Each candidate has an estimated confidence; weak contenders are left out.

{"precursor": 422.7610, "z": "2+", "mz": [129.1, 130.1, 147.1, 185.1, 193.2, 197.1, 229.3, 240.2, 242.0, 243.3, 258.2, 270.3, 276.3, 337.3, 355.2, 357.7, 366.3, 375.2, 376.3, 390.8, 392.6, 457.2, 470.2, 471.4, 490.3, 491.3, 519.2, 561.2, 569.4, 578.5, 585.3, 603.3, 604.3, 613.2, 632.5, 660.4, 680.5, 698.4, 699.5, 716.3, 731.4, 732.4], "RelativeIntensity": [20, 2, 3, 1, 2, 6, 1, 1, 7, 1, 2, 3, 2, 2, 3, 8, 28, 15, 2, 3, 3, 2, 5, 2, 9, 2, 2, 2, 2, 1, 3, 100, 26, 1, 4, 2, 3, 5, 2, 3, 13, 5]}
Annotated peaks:
  147.1 y1
  276.3 y2
  375.2 y3
  490.3 y4
  603.3 y5
  731.4 y6
  366.3 y6²⁺
  242.0 b2
  355.2 b3
  470.2 b4
  698.4 b6
  129.1 y1-H2O
  585.3 y5-H2O
  337.3 b3-H2O
  680.5 b6-H2O
  357.7 y6-H2O²⁺ or y6-NH3²⁺
  376.3 y3 isotope
  491.3 y4 isotope
  604.3 y5 isotope
  699.5 b6 isotope
  732.4 y6 isotope
Top hit: IKLDVEK
Estimated confidence: near certain, 99%
Modified residues: none | Precursor error: +1.0 ppm | Bond coverage: 6 of 6 | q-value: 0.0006 | Species: Bacillus subtilis | Measured neutral mass: 843.507 Da | Residues whose order the peaks leave open: none

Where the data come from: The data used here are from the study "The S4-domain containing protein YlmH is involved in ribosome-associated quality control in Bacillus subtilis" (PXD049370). Source species: Bacillus subtilis subsp. subtilis str. 168. Conditions of this sample: strain: 168; material: cells; medium: LB; extract: anti-FLAG affinity pull-down, in-gel tryptic digest. Digest: trypsin. What were the spectra measured on? Q Exactive Plus. Fragment m/z values are accurate only to about 0.5.